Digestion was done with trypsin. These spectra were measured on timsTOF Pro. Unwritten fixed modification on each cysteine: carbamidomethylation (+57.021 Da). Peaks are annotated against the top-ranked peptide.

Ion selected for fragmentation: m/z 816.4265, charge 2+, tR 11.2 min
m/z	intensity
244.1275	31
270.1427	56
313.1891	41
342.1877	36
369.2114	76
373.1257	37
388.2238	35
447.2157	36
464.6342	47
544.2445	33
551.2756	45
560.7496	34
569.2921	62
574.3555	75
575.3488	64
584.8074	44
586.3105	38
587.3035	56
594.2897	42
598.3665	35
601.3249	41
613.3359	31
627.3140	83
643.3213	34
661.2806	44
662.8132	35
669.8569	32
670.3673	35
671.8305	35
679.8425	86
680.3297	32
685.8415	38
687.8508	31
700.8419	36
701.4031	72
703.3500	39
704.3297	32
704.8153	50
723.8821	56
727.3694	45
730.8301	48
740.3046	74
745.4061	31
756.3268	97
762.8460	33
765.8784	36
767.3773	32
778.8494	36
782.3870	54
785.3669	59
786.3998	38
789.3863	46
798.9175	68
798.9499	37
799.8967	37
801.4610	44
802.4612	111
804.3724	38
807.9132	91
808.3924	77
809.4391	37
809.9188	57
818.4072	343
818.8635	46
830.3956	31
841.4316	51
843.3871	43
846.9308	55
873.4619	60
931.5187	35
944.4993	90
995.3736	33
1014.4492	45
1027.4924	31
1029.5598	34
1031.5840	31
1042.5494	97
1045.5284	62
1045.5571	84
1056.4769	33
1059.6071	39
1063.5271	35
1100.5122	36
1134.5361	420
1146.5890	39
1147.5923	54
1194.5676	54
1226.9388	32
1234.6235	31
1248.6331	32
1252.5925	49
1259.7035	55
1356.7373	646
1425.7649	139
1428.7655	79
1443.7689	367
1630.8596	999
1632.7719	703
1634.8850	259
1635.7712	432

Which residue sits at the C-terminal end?
That is lysine (K).

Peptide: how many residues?
15 residues.

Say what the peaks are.
y5 = 574.3555, y7 +DL = 802.4612, y8 +E = 931.5187, y9 +N = 1045.5571, y10 +T = 1146.5890, y11 +L = 1259.7035, y12 +P = 1356.7373, y13 +S = 1443.7689, b6 = 587.3035, b8 +NE = 830.3956, y2-NH3 = 244.1275, y12-H2O++ = 669.8569, y12-NH3++ = 670.3673, y13-H2O = 1425.7649, b6-H2O = 569.2921, precursor-NH3++ = 807.9132, y10 M+1 = 1147.5923

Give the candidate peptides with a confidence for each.
* TSSPLTNEDLSLINK	confident